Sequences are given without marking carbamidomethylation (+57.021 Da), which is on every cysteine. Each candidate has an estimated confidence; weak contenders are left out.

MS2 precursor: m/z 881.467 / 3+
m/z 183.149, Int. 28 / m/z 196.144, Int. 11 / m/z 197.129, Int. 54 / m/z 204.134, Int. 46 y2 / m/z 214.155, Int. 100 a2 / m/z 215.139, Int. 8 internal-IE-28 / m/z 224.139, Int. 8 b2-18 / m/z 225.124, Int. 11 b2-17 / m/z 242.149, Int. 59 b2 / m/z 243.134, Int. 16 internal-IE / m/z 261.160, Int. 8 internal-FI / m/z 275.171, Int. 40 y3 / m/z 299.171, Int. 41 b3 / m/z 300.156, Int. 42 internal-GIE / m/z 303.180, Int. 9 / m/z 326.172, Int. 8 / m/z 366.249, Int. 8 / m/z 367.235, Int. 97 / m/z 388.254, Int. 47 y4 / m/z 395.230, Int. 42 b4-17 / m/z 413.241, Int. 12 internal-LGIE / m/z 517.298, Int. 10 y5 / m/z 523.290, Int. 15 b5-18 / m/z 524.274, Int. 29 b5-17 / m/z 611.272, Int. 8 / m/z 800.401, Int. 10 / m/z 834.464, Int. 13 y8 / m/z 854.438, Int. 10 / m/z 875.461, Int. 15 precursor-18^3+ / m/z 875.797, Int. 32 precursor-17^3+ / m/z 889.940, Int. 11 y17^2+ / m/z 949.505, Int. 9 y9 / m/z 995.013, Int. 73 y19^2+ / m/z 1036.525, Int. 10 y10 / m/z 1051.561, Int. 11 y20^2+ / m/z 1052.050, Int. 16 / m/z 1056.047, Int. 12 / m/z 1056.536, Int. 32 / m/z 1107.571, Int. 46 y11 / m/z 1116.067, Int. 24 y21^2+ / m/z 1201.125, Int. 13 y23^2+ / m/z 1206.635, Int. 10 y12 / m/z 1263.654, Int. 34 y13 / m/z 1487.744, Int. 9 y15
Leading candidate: QLGIELPLYQSHGVASDGFIELAGK
Match confidence: confident
Mods: none; Formula: C120H188N30O37; Calculated mass: 2641.3752 Da; Backbone bonds with an ion: 17 of 24; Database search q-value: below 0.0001; From protein: Amino acid/amide ABC transporter substrate-binding protein, HAAT family (Pden_4797, A1BBG4); Residues: 238-262

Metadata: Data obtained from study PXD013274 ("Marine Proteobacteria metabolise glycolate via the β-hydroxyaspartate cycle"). The sample originates from Paracoccus denitrificans PD1222. Cleavage enzyme: trypsin. Data acquired on Q Exactive.